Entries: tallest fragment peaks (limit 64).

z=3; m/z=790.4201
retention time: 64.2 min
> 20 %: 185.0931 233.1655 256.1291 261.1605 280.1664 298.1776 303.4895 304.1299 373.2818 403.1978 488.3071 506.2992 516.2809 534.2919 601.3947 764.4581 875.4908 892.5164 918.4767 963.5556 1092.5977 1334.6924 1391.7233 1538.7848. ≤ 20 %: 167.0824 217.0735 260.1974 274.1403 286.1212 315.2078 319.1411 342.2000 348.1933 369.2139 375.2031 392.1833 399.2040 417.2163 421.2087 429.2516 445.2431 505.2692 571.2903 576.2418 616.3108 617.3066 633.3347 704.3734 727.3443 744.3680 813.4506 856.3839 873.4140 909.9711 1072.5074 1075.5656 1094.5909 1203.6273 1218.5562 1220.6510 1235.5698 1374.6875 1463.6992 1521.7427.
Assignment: IFSSVPSIFGNQEAQYIDLIK
Confidence: near certain, 99%
Alternatives: none
Mods: none; Elemental formula: C110H169N25O33; Calculated mass: 2368.2315 Da; Explained intensity: 76%; Backbone bonds with an ion: 15 of 20; Protein match: FI07923p (Karybeta3, Q9VN44); Position in protein: 151-171; Protein's organism: Drosophila melanogaster; Neutral mass: 2368.238 Da
What each peak is:
- 963.5556: y8
- 1092.5977: y9
- 233.1655: a2
- 764.4581: y6
- 488.3071: y4
- 261.1605: b2
- 1538.7848: y13
- 1391.7233: y12
- 892.5164: y7
- 516.2809: b5-H2O
- 601.3947: y5
- 918.4767: y16++
- 875.4908: y7-NH3
- 373.2818: y3
- 534.2919: b5
- 280.1664: int PSI-H2O
- 185.0931: int PS
- 506.2992: a5
- 256.1291: int SSV-H2O
- 298.1776: int PSI
- 1334.6924: y11
- 417.2163: b4-H2O
- 616.3108: int PSIFGN
- 348.1933: b3
- 1203.6273: y10-NH3
- 260.1974: y2
- 421.2087: int FSSV
- 813.4506: b8-H2O
- 167.0824: int PS-H2O
- 1374.6875: y12-NH3
- 909.9711: y16-NH3++
- 1220.6510: y10
- 505.2692: int YIDL
- 445.2431: int PSIF
- 392.1833: int YID
- 1521.7427: y13-NH3
- 319.1411: int FGN
- 274.1403: int SSV
- 1075.5656: y9-NH3

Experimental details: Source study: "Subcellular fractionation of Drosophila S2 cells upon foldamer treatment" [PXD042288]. Species: Drosophila melanogaster. The proteins underwent trypsin digestion. The peptide ions were fragmented by HCD; the mass spectrometer was Q Exactive HF.